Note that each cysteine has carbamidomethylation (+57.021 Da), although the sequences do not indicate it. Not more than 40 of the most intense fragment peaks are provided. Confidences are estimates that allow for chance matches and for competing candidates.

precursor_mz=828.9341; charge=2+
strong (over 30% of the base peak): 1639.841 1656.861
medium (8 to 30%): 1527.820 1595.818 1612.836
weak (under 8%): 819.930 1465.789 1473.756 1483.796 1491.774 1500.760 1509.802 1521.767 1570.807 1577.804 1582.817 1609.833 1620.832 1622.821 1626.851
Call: RAKRTLSSSTQASIE with a sodium ion in place of a proton (+21.982 Da); the site is not settled [0.20]; or RAKRTLSSSTQASLE with a sodium ion in place of a proton (+21.982 Da) (unlocalised) [0.20]
Neutral mass: 1655.854 Da
Fragment annotation, taking the likeliest candidate:
- 819.930: p-H2O 2+
- 1500.760: y14
- 1656.861: p

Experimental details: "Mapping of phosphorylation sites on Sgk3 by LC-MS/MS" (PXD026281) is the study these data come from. The sample material stems from Homo sapiens. Recorded for this sample: strain: HEK 293T cells (expression host); material: purified recombinant Sgk3 protein; extract: GluC digest. Cleavage enzyme: Glu-C. Mass spectrometer: Q Exactive. Fragment peaks have been charge-reduced to 1+ wherever their charge could be determined.